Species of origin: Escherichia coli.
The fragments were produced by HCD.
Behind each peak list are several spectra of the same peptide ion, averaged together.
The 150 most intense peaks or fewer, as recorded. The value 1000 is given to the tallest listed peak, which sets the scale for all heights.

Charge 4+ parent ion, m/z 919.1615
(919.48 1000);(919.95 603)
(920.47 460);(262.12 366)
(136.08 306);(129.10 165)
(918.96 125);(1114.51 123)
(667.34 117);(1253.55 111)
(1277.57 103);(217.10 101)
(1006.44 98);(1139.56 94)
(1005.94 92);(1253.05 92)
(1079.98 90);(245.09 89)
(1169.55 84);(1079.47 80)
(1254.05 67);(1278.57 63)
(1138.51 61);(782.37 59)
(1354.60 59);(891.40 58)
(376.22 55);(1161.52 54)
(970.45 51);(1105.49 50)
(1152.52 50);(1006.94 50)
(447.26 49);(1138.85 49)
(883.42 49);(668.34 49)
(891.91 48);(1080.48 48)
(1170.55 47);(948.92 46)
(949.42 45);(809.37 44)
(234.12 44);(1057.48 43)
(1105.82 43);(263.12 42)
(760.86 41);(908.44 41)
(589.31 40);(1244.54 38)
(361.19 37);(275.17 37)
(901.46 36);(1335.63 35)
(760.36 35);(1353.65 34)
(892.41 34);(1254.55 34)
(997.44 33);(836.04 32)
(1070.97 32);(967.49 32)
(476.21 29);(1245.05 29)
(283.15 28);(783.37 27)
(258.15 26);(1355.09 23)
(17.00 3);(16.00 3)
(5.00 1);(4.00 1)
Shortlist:
1) FNVDYTKVSDPSYFNDFDNKYGSSTDGYATQK	almost certain, 99%
Modifications: none
Formula: C164H229N39O58
Intensity explained: 53%
Bond coverage: 21 of 31
Protein match: LPS-assembly protein LptD (lptD, P31554)
Location: 327-358
Protein's organism: Escherichia coli
Peak annotations:
129.10  y1-H2O+
136.08  imm. Y
234.12  a2+
245.09  b2-NH3+
258.15  y2-NH3+
262.12  b2+
263.12  b2+ 13C
275.17  y2+
361.19  b3+
376.22  y3+
447.26  y4+
476.21  b4+
667.34  y6+
668.34  y6+ 13C
760.36  y14++
760.86  y14++ 13C
782.37  y7+
783.37  y7+ 13C
883.42  y8+
891.40  y16++
891.91  y16++ 13C
892.41  y16++ 13C2
948.92  y17++
949.42  y17++ 13C
967.49  b8+
970.45  y9+
1005.94  y18++
1006.44  y18++ 13C
1006.94  y18++ 13C2
1057.48  y10+
1070.97  y19-NH3++
1079.47  y19++
1079.98  y19++ 13C
1080.48  y19++ 13C2
1114.51  y11+
1152.52  b10-NH3+
1169.55  b10+
1170.55  b10+ 13C
1244.54  y22-NH3++
1245.05  y22-NH3++ 13C
1253.05  y22++
1253.55  y22++ 13C
1254.05  y22++ 13C2
1254.55  y22++ 13C3
1277.57  y12+
1278.57  y12+ 13C
1335.63  b12-H2O+
1353.65  b12+